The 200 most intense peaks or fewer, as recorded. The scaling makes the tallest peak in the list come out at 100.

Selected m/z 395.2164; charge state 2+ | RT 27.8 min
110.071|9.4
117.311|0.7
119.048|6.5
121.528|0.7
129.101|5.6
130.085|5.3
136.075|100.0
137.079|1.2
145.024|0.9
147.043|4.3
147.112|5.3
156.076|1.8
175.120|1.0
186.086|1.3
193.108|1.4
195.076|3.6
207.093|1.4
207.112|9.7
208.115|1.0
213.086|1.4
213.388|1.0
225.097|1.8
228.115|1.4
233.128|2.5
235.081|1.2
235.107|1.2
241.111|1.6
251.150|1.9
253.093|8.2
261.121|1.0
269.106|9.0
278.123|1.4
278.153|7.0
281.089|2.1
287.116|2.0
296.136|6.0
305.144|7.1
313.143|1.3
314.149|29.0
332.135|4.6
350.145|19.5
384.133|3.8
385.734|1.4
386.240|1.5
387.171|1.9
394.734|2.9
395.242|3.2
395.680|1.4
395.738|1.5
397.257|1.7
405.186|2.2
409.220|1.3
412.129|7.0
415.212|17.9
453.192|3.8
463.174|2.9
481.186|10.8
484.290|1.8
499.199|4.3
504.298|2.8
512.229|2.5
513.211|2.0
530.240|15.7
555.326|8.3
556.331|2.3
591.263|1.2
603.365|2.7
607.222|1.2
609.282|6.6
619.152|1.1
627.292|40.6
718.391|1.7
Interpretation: AYASHLK
Assignment confidence: 0.99
Modified residues: none
Elemental formula: C36H56N10O10
Calculated mass: 788.4181 Da
Bond coverage: 6 of 6
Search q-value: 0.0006
Order not shown by the fragments: none
Annotated peaks:
147.11	y1
397.26	y3
484.29	y4
555.33	y5
718.39	y6
235.11	b2
530.24	b5
129.10	y1-H2O
130.09	y1-NH3
512.23	b5-H2O
207.11	a2
278.15	a3
225.10	internal SH
251.15	internal HL
278.12	internal ASH-H2O
296.14	internal ASH
409.22	internal ASHL
110.07	H immonium
136.08	Y immonium
137.08	Y immonium M+1
208.12	a2 M+1
556.33	y5 M+1

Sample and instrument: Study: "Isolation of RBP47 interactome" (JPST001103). The sample was obtained from Arabidopsis thaliana. Experimental condition: material: leaf; extract: anti-GFP immunoprecipitate, on-bead tryptic digest. Protein digestion was performed with trypsin. The instrument used was LTQ Orbitrap.